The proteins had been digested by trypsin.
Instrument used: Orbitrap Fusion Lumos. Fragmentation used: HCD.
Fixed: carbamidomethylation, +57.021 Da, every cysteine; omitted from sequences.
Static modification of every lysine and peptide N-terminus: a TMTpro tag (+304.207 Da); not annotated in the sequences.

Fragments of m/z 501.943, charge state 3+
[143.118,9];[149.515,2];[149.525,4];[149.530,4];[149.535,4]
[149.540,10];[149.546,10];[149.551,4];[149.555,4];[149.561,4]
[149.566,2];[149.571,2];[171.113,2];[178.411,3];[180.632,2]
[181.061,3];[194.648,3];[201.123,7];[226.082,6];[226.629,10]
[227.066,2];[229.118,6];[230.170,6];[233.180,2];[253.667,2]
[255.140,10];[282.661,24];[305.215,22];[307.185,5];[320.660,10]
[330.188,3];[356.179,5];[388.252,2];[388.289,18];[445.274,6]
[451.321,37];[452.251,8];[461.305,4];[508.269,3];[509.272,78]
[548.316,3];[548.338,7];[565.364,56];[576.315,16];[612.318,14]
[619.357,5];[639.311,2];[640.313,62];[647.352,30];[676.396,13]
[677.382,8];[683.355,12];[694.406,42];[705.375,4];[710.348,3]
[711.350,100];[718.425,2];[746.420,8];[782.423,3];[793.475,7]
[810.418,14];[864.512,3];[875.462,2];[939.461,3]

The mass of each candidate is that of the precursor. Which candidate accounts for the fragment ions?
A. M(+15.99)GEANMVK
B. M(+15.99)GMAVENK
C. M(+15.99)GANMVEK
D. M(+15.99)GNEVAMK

M(+15.99)GMAVENK, choice B. In terms of matched b and y ions, the counts are 3 for A, 11 for B, 3 for C and 3 for D.

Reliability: almost certain, 99%
Annotated peaks: 711.350 = b4 | 509.272 = b2 | 640.313 = b3 | 565.364 = y2 | 694.406 = y3 | 451.321 = y1 | 647.352 = b4-CH4SO | 305.215 = tag ion | 576.315 = b3-CH4SO | 810.418 = b5 | 612.318 = a3 | 676.396 = y3-H2O | 683.355 = a4 | 143.118 = internal AV-CO | 677.382 = y3-NH3 | 746.420 = b5-CH4SO | 452.251 = b1 | 548.338 = y2-NH3 | 793.475 = y4 | 201.123 = internal VE-CO | 445.274 = b2-CH4SO | 229.118 = internal VE | 782.423 = a5 | 864.512 = y5 | 939.461 = b6 | 171.113 = internal AV | 875.462 = b6-CH4SO